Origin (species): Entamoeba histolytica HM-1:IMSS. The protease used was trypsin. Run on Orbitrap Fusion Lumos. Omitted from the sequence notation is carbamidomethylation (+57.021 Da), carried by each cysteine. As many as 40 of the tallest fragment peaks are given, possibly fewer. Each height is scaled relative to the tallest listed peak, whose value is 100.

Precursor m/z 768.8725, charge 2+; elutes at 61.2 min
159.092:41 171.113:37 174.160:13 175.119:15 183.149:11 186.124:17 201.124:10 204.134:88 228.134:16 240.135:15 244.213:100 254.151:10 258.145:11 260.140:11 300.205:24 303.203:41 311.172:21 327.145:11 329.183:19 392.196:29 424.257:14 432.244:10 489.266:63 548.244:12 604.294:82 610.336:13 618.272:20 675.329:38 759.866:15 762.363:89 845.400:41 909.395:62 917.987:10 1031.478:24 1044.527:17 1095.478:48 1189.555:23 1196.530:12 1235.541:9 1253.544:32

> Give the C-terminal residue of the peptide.
Lysine (K).

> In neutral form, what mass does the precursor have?
M = (m/z − 1.00728) × 2 = 1535.730 Da.

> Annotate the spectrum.
- 204.13: y2+ +GK
- 303.20: y3+ +V
- 432.24: y4+ +E
- 489.27: y5+ +G
- 604.29: y6+ +N(+0.98)
- 675.33: y7+ +A
- 762.36: y8+ +S
- 909.40: y9+ +M(+15.99)
- 1095.48: y10+ +W
- 548.24: y10++
- 1196.53: y11+ +T
- 1253.54: y12+ +G
- 171.11: b2+ +LG
- 186.12: y2-H2O+
- 845.40: y9-CH4SO+
- 1031.48: y10-CH4SO+
- 1189.56: y12-CH4SO+
- 1235.54: y12-H2O+
- 618.27: y12-H2O++
- 424.26: b5-H2O+
- 610.34: b6-H2O+
- 759.87: prec-H2O++
- 228.13: GLG internal
- 329.18: GLGT internal
- 159.09: Imm-W

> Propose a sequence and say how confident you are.
LGLGTWM(+15.99)SAN(+0.98)GEVGK [0.99]